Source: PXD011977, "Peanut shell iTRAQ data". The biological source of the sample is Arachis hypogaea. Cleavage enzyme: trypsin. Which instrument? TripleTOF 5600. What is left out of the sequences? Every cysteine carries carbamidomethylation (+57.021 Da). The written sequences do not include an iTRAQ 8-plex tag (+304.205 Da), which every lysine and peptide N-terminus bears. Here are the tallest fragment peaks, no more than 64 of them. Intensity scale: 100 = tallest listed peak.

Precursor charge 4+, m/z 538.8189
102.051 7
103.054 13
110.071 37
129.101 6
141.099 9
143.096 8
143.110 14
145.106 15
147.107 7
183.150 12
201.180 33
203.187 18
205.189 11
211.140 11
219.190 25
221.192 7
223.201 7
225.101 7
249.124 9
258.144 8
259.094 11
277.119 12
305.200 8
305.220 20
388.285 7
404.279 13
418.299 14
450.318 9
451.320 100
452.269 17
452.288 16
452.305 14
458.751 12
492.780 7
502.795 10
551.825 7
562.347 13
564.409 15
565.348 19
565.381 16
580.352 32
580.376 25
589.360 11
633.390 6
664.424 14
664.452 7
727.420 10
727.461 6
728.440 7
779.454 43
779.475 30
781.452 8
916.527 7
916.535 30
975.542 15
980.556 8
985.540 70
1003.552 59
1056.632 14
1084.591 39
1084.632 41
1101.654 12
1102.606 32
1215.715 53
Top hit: FLVDHSVLPLFEK 0.99
Modifications: only the fixed ones; Precursor mass error: -4.1 ppm; Cleavages seen: 10 of 12; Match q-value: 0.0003; Residues whose order the peaks leave open: L2-V3, P9-L10
Explained peaks: 451.32 y1; 580.35 y2; 727.42 y3; 452.29 b1; 664.42 b3; 779.45 b4; 916.53 b5; 1003.55 b6; 1102.61 b7; 1215.72 b8; 562.35 y2-H2O; 985.54 b6-H2O; 1084.59 b7-H2O; 249.12 internal-FE-CO; 277.12 internal-FE; 110.07 H immonium